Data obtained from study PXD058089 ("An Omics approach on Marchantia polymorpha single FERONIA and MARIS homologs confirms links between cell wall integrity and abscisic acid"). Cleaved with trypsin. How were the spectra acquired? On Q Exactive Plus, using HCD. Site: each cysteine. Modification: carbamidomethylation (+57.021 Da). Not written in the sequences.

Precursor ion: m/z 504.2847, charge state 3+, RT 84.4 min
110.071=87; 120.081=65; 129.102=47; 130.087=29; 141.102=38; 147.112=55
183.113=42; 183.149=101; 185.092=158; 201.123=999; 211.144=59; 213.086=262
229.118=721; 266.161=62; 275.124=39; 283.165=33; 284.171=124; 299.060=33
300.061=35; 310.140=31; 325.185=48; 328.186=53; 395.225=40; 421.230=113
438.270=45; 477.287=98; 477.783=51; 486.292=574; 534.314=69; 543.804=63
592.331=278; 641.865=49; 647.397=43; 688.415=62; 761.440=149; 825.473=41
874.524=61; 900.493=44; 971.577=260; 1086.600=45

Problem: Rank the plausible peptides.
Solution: DLVPDPLNLLHHK - almost certain, 99%

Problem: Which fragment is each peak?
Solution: {"147.112": "y1", "284.171": "y2", "421.230": "y3", "534.314": "y4", "647.397": "y5", "761.440": "y6", "874.524": "y7", "971.577": "y8", "486.292": "y8++", "1086.600": "y9", "543.804": "y9++", "592.331": "y10++", "395.225": "y10+++", "641.865": "y11++", "229.118": "b2", "328.186": "b3", "129.102": "y1-H2O", "130.087": "y1-NH3", "266.161": "y2-H2O", "477.783": "y8-NH3++", "201.123": "a2", "183.149": "internal PL-CO", "185.092": "internal PD-CO", "211.144": "internal PL", "213.086": "internal PD", "275.124": "internal HH", "310.140": "internal PDP", "325.185": "internal PLN", "438.270": "internal PLNL", "688.415": "internal PLNLLH", "110.071": "immonium H"}